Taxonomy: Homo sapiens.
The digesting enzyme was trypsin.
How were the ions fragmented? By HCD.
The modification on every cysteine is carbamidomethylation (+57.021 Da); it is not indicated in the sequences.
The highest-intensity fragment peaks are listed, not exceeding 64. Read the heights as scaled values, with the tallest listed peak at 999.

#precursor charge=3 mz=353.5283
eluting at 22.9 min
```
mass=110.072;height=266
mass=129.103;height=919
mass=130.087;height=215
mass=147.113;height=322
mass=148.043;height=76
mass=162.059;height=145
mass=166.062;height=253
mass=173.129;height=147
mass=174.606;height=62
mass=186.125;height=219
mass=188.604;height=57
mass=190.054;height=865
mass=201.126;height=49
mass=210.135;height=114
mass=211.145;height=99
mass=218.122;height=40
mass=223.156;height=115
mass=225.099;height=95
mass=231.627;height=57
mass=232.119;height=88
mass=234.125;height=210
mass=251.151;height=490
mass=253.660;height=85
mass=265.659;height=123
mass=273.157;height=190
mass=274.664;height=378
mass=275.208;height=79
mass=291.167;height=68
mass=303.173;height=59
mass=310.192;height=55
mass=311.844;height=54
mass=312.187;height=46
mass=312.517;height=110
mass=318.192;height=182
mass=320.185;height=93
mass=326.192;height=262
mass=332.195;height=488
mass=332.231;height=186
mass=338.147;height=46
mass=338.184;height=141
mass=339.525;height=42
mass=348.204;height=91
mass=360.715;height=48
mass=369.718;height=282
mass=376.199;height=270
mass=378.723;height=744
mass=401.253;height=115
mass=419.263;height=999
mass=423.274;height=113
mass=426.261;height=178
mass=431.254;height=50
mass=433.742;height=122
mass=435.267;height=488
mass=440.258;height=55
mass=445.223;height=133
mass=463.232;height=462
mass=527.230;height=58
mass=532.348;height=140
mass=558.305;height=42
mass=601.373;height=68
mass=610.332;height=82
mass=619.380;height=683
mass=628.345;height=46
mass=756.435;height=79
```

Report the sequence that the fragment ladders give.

The uncharged mass of the precursor at m/z 353.5283 (3+) is 1057.563 Da.

y ladder from the C-terminus, baseline water + proton = 19.018:
y1 147.113: +128.095 = K
y2 275.208: +128.095 = K
y3 332.231: +57.023 = G
y4 419.263: +87.032 = S
y5 532.348: +113.085 = L/I
y6 619.380: +87.032 = S
y7 756.435: +137.055 = H
Mass difference, last y ion to MH+: 302.14 = an unassigned stretch

Reading from the N-terminal end, the b series starts at a proton (1.007):
b1 190.054: +189.047 = M(+15.99) with the terminal +42.01
b 527.230: +337.176 = an unassigned stretch

Across the two ladders, b 190.054 to the complement of y 756.435: 113.09 = L/I

Sequence matched: [Acetyl]-M[Oxidation]IHSLSGKK (theoretical mass 1057.559 Da). The steps do not tell L from I, so the letters chosen there are not shown by the ladders.

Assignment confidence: 0.99
Peaks accounted for:
- 110.072: imm(H)
- 129.103: y1-18
- 130.087: y1-17
- 147.113: y1
- 162.059: a1
- 173.129: internal SL-28
- 186.125: internal GK
- 190.054: b1
- 201.126: internal SL
- 210.135: y4(2+)
- 223.156: internal IH-28
- 225.099: internal HS
- 251.151: internal IH
- 273.157: internal SGK
- 275.208: y2
- 310.192: y6(2+)
- 332.195: precursor-64(3+)
- 332.231: y3
- 338.184: internal IHS
- 369.718: y7-18(2+)
- 376.199: b3-64
- 378.723: y7(2+)
- 401.253: y4-18
- 419.263: y4
- 426.261: y8-18(2+)
- 435.267: y8(2+)
- 463.232: b4-64
- 527.230: b4
- 532.348: y5
- 601.373: y6-18
- 619.380: y6
- 756.435: y7